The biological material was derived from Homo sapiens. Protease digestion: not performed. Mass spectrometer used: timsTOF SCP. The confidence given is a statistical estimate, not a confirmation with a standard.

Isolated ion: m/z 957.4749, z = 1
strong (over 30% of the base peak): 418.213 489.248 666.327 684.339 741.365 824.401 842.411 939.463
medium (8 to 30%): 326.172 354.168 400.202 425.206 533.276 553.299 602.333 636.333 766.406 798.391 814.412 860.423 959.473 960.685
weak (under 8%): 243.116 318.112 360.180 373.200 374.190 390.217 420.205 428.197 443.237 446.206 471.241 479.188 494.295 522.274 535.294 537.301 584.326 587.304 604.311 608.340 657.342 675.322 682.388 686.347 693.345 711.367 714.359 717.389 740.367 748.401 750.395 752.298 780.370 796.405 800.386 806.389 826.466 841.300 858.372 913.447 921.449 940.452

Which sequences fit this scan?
{"(-17.03)-QEIAKMGTP": "99%"}

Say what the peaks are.
842.41: b8; 824.40: b8-H2O; 684.34: b6; 939.46: p-H2O; 741.37: b7; 418.21: internal KMGT; 666.33: b6-H2O; 533.28: y5; 553.30: b5; 814.41: a8; 354.17: b3; 425.21: b4; 326.17: a3; 717.39: y7; 604.31: y6; 940.45: p-NH3; 535.29: b5-H2O

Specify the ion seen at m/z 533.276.
m/z 533.276, ion y5, the last 5 residues (KMGTP), charge 1+.

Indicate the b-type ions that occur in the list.
b3, b4, b5, b6, b7 and b8.